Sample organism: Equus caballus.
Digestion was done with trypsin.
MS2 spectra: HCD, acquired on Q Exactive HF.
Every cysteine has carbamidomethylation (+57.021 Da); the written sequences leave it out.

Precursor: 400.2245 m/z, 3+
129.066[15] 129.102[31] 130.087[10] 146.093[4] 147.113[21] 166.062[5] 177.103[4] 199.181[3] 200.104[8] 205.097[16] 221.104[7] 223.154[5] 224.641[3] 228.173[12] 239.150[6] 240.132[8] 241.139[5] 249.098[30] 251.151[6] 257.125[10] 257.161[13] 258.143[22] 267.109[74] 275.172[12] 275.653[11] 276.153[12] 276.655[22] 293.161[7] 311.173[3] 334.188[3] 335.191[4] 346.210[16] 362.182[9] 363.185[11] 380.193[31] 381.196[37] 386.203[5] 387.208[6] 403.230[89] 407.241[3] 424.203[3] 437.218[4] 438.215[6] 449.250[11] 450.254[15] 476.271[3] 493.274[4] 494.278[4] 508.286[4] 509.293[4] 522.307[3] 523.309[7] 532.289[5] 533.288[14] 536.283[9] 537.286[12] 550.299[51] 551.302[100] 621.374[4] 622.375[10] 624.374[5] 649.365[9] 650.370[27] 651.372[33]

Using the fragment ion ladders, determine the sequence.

Precursor (3+) at m/z 400.2245: neutral mass 1197.652 Da.

y ions, from the C-terminus, starting at water plus a proton (19.018):
y1 147.113: +128.095 = K
y2 275.172: +128.059 = Q
y3 346.210: +71.038 = A
y4 403.230: +57.020 = G
Between the last y ion and the whole peptide (MH+): 795.43 = a gap (residues unknown)

Series: b; read from: N-terminus; start: a proton (1.007):
b2 267.109: +266.102 = possibly E + H
b3 380.193: +113.084 = L/I
b4 493.274: +113.081 = L/I
b5 550.299: +57.025 = G
b6 649.365: +99.066 = V

Given the precursor mass, the b ion at 649.365 and the y ion at 403.230 break bonds that are 147.07 apart: F

That gives [266.102 Da]LLGVFGAQK; these steps do not settle the rest. Mass does not tell L from I, so L stands for either.

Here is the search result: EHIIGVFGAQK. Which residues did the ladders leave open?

EH weighs 266.102, for the gap of 266.102.
Its calculated mass is 1197.651 Da, and the precursor gives 1197.652.

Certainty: 99%
Assignments:
ion	m/z
y4	403.230
b2	267.109
b5	550.299
y1-H2O	129.102
b3	380.193
b2-H2O	249.098
y2-NH3	258.143
y1	147.113
internal-FG	205.097
y3	346.210
internal-GA	129.066
y2-H2O	257.161
y2	275.172
b5²⁺	275.653
internal-GAQ	257.125
y1-NH3	130.087
b3-H2O	362.182
b6	649.365
internal-AQ	200.104
internal-HI	251.151
b5-H2O	532.289
y4-NH3	386.203
internal-HI-CO	223.154
internal-FG-CO	177.103
b4	493.274
a6	621.374
a5	522.307